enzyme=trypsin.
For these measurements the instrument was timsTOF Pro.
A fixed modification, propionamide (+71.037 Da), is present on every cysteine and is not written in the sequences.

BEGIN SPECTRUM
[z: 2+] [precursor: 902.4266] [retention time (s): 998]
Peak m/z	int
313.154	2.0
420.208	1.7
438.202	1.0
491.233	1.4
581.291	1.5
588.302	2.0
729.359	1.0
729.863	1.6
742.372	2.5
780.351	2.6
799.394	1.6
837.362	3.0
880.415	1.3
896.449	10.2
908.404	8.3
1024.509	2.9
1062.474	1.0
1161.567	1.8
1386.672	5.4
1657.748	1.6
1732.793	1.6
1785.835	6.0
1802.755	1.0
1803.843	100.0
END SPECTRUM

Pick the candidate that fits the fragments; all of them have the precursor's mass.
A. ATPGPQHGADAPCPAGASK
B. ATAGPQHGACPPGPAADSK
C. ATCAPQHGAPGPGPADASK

Answer C: ATCAPQHGAPGPGPADASK.

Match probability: 0.99
Assigned peaks:
420.21: y4
491.23: int PQHGA
581.29: y13 2+
588.30: y6
729.36: y16 2+
729.86: y16 2+ isotope
742.37: y8
780.35: b7
799.39: y9
837.36: b8
880.42: a9
896.45: y10
908.40: b9
1024.51: y12
1062.47: b11
1161.57: y13
1386.67: y15
1657.75: b18
1732.79: y18
1803.84: precursor